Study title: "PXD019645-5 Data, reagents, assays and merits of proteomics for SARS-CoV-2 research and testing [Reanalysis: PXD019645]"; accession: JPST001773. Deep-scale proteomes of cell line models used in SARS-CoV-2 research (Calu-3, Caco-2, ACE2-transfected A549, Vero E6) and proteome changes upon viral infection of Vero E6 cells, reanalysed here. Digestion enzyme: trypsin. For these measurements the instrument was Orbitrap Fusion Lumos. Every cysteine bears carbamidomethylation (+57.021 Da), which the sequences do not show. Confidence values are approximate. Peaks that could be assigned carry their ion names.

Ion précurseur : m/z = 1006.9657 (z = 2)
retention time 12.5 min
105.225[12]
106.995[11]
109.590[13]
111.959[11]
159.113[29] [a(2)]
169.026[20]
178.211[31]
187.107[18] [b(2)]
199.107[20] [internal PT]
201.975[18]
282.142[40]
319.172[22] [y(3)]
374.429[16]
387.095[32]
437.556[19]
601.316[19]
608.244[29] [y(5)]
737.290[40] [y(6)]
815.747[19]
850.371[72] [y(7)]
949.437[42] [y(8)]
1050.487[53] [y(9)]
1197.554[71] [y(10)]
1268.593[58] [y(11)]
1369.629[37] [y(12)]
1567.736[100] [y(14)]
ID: SVDGSPTTAFTVLECEGSR
Confidence: 0.99
Modified residues: only the fixed ones
Elemental formula: C83H133N23O33S
Explained intensity: 69%
Bond coverage: 11 of 18
Stretches of unproven order: S1-V2, D3-S5, P6-T7, C15-E16, G17-R19